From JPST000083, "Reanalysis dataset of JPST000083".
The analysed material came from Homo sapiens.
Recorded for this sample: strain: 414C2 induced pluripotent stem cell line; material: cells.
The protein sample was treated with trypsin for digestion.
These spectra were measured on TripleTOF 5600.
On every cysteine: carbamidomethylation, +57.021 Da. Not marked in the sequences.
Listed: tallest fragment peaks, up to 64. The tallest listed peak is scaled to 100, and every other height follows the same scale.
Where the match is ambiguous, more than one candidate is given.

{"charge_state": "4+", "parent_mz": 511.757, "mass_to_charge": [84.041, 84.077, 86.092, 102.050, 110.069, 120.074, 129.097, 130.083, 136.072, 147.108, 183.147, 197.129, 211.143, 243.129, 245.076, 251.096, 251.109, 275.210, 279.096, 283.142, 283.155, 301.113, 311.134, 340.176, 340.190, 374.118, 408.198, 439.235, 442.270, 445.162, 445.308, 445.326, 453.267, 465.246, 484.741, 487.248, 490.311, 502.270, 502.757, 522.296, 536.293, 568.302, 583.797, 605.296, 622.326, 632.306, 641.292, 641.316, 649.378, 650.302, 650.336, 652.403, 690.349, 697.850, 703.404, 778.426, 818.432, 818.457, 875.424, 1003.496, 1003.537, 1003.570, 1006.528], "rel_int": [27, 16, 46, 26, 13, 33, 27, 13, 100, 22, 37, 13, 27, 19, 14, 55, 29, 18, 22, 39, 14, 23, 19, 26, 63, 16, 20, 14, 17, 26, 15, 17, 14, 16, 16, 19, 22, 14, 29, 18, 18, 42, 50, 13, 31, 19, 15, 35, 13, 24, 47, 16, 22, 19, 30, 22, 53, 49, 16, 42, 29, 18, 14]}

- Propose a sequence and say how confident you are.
  FYPLEIDYGQDEEAVKK [99%]

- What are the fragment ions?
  {"y2": 275.210, "a2": 283.142, "b2": 311.134, "int PLE": 340.190, "b3": 408.198, "int DEEA": 445.162, "y4": 445.308, "y9 2+": 502.270, "int PLEID": 568.302, "y10 2+": 583.797, "a5": 622.326, "b5-H2O": 632.306, "y11 2+": 641.292, "b5": 650.336, "y12 2+": 697.850, "y6": 703.404, "y7": 818.432, "y9": 1003.496}

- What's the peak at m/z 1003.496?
  m/z 1003.496 is due to y9, that is, the last 9 residues (GQDEEAVKK), charge 1+.

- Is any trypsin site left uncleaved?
  Yes; the enzyme missed 1, after K16.

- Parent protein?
  Poly [ADP-ribose] polymerase 1 (PARP1, P09874), residues 638 to 654.

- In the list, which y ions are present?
  y2, y4, y6, y7, y9, y10, y11 and y12.